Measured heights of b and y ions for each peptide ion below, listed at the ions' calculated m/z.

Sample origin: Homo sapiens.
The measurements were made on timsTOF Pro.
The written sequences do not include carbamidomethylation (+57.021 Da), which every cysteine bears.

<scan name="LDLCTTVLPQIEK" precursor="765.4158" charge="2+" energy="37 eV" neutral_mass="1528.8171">
<mass>342.2024 389.2395 502.2330 603.2807 614.3508 704.3284 727.4349 826.5033 916.4808 927.5510 1028.5986 1188.6293</mass>
<I>371 1000 186 786 514 157 343 571 628 357 700 357</I>
<ann>"b3" "y3" "b4" "b5" "y5" "b6" "y6" "y7" "b8" "y8" "y9" "y10"</ann>
</scan>

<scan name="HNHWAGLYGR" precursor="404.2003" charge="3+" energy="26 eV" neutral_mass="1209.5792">
<mass>252.1091 288.1273 352.1566 389.1680 395.2037 508.2878 565.3093 575.2473 636.3464 703.3059 822.4257</mass>
<I>226 36 190 383 413 291 1000 190 346 95 101</I>
<ann>"b2" "b4^2+" "b6^2+" "b3" "y3" "y4" "y5" "b4" "y6" "b6" "y7"</ann>
</scan>

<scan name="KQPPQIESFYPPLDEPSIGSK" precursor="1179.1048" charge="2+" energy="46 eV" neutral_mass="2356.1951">
<mass>588.3351 692.4090 717.3777 821.4516 1055.5520 1139.5942</mass>
<I>831 569 969 1000 446 754</I>
<ann>"y6" "b6" "y7" "b7" "b9" "y11"</ann>
</scan>

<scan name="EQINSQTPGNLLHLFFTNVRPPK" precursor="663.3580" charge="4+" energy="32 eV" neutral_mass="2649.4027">
<mass>258.1085 341.2183 479.7771 485.2354 497.3195 553.3113 572.2675 596.3879 609.8533 678.3828 700.3260 710.4308 734.9248 801.3737 811.4785 876.9990 920.4730 925.5254 958.5469 976.0493 1040.0785 1083.5946 1105.6152 1140.6160 1218.6993 1355.7583</mass>
<I>589 524 524 306 282 839 290 508 621 516 89 460 621 363 444 387 113 1000 419 452 363 331 97 331 323 484</I>
<ann>"b2" "y3" "y8^2+" "b4" "y4" "y9^2+" "b5" "y5" "y10^2+" "y11^2+" "b6" "y6" "y12^2+" "b7" "y7" "y15^2+" "b16^2+" "y16^2+" "y8" "y17^2+" "y18^2+" "y19^2+" "y9" "y20^2+" "y10" "y11"</ann>
</scan>

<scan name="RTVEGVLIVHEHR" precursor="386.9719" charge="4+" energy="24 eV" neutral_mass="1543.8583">
<mass>258.1561 289.6433 312.1779 339.1775 357.2245 395.7196 441.2205 452.2616 486.2671 501.7958 543.2885 578.2794 642.3569 644.3621 677.3478 790.4318 903.5159</mass>
<I>42 1000 181 207 498 224 338 451 338 203 823 519 219 89 426 321 240</I>
<ann>"b2" "y4^2+" "y2" "y5^2+" "b3" "y6^2+" "y3" "y7^2+" "b4" "y8^2+" "b5" "y4" "b6" "y11^2+" "y5" "y6" "y7"</ann>
</scan>

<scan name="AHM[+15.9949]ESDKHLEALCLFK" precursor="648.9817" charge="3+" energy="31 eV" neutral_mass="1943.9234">
<mass>209.1033 294.1812 356.1387 376.2122 476.7007 485.1813 497.2755 533.2427 565.8050 567.2960 597.7640 629.8525 633.2826 680.3800 687.2403 689.8246 730.8820 751.4171 769.8400 795.4033 815.3352 826.3820 868.9210 880.4597 899.9162 952.3942 993.5438 1130.6027</mass>
<I>562 443 151 173 329 201 228 402 1000 375 315 416 228 279 265 311 288 237 347 279 247 251 470 59 132 46 192 160</I>
<ann>"b2" "y2" "b3" "y6^2+" "b8^2+" "b4" "y8^2+" "b9^2+" "y9^2+" "y4" "b10^2+" "y10^2+" "b11^2+" "y5" "b6" "b12^2+" "y12^2+" "y6" "b13^2+" "y13^2+" "b7" "b14^2+" "y14^2+" "y7" "b15^2+" "b8" "y8" "y9"</ann>
</scan>